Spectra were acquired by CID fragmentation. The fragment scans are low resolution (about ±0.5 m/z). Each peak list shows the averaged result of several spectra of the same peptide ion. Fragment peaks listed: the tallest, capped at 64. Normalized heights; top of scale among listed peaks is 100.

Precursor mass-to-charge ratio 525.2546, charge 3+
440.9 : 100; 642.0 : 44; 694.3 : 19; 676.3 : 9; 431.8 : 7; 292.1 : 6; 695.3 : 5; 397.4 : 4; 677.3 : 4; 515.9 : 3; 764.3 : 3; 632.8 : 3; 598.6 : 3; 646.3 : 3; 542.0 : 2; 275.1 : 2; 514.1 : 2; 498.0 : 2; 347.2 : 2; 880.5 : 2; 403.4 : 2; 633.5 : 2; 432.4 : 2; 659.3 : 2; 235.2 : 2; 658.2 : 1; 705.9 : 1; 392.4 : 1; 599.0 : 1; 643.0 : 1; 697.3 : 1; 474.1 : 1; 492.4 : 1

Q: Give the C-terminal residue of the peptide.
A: Lysine (K).

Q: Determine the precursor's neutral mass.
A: Using (m/z − 1.00728) × 3, the mass is 1572.742 Da.

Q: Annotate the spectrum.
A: 275.1 is b2-17, 292.1 is b2, 431.8 is y8-18^2, 440.9 is y8^2, 542.0 is y10^2, 598.6 is y11^2, 632.8 is y12-18^2, 642.0 is y12^2, 646.3 is y6, 676.3 is b6-18, 694.3 is b6, 695.3 is b6+i

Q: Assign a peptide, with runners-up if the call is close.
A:
1) YQSLSDPHALDAEK | near certain

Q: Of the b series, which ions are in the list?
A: b2 and b6.

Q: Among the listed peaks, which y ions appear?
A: y6, y8, y10, y11 and y12.